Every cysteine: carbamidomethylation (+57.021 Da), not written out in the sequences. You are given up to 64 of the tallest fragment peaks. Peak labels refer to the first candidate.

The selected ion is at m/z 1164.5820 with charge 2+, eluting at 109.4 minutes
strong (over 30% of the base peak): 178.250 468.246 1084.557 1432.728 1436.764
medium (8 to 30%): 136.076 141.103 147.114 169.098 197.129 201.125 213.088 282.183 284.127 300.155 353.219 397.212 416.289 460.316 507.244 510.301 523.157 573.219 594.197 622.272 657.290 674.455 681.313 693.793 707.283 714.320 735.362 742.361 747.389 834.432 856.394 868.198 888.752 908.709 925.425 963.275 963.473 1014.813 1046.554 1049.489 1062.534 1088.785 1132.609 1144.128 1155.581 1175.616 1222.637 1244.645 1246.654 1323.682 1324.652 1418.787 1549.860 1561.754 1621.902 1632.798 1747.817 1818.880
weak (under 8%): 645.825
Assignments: 147.11 (y1) | 507.24 (y5) | 622.27 (y6) | 735.36 (y7) | 834.43 (y8) | 963.47 (y9) | 1062.53 (y10) | 1175.62 (y11) | 1246.65 (y12) | 1432.73 (y14) | 1561.75 (y15) | 1632.80 (y16) | 1747.82 (y17) | 1818.88 (y18) | 397.21 (b4) | 510.30 (b5) | 201.13 (a2) | 1155.58 (parent-H2O 2+) | 282.18 (internal PAL) | 284.13 (internal DPA) | 300.16 (internal LAD) | 353.22 (internal PALA) | 468.25 (internal PALAD)
Candidates:
1. IDPALADAEGEAIVEVLDSEGSK [confident, 99%]
Mass error: +4.9 ppm; Matched intensity: 39%; Bond coverage: 15 of 22; Measured neutral mass: 2327.149 Da; Residues the ladder does not order: I1-A4, G10-E11, S19-S22

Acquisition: The sample was prepared from Moorella thermoacetica ATCC 39073. Proteins extracted with 1% SDS and 8 M urea, sonicated, trypsin digested, C18 spin column cleanup; EASY-nano-LC 1200 coupled to Orbitrap Fusion Lumos, DDA, label-free. Recorded for this sample: strain: ATCC 39073. Proteolysis was carried out with trypsin. MS/MS on Orbitrap Fusion Lumos, fragmentation by HCD.